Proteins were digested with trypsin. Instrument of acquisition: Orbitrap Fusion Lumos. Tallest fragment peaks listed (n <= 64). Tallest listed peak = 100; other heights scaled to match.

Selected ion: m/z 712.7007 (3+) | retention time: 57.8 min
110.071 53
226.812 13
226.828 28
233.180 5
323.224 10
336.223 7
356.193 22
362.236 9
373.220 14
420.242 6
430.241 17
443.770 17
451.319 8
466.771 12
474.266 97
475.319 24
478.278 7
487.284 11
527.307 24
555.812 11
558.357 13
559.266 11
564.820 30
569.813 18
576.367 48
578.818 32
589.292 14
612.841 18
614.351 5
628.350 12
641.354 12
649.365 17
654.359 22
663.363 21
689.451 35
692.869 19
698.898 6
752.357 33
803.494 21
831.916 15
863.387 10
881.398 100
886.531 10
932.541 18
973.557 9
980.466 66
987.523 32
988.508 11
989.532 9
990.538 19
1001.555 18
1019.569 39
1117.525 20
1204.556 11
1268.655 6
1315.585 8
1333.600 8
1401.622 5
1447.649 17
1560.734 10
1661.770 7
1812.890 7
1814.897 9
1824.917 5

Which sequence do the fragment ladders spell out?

The neutral mass calculated from the precursor m/z 712.7007 and charge 3+ is 2135.080 Da.

y series, read from the C-terminus, starting from water plus a proton (19.018):
y? 373.220: +354.202 = an unread stretch
y? 474.266: +101.046 = T
y? 589.292: +115.026 = D
y? 752.357: +163.065 = Y
y? 881.398: +129.041 = E
y? 980.466: +99.068 = V
y? 1117.525: +137.059 = H
y? 1204.556: +87.031 = S
y? 1333.600: +129.044 = maybe E
y? 1447.649: +114.049 = N
y? 1560.734: +113.085 = L/I
y? 1661.770: +101.036 = T
Delta (MH+ - last y): 474.32 = possibly A + V, or G + L/I, after taking off the terminal +304.21 (order not shown)

The b ions, taken from the N-terminus, build up from a proton (1.007):
b1 362.236: +361.229 = G with the terminal +304.21
b2 475.319: +113.083 = L/I
b3 576.367: +101.048 = T
b4 689.451: +113.084 = L/I
b5 803.494: +114.043 = N
b6 932.541: +129.047 = maybe E
b7 1019.569: +87.028 = S

Reading, N- to C-terminus: [TMTpro]-GLTLN[129.047 Da]SHVEYDT[354.202 Da] (unresolved stretches are given as masses). I and L are not distinguished.

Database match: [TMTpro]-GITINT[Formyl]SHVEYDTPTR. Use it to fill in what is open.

T[Formyl] accounts for the 129.047 gap (calc. 129.043).
PTR accounts for the 354.202 gap (calc. 354.202).
Peptide mass: 2135.082 Da (calculated).

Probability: 90%
Assigned peaks: imm. H = 110.071, y3-NH3 = 356.193, b1 = 362.236, y3 = 373.220, y4 = 474.266, b2 = 475.319, b3-H2O = 558.357, y9^2+ = 559.266, b8-H2O^2+ = 569.813, b3 = 576.367, b8^2+ = 578.818, y5 = 589.292, b9^2+ = 628.350, b4 = 689.451, b10^2+ = 692.869, y6 = 752.357, b5 = 803.494, b12^2+ = 831.916, y7-H2O = 863.387, y7 = 881.398, b6 = 932.541, y8 = 980.466, b7-H2O = 1001.555, b7 = 1019.569, y9 = 1117.525, y10 = 1204.556, y11-H2O = 1315.585, y11 = 1333.600, y12 = 1447.649, y13 = 1560.734, y14 = 1661.770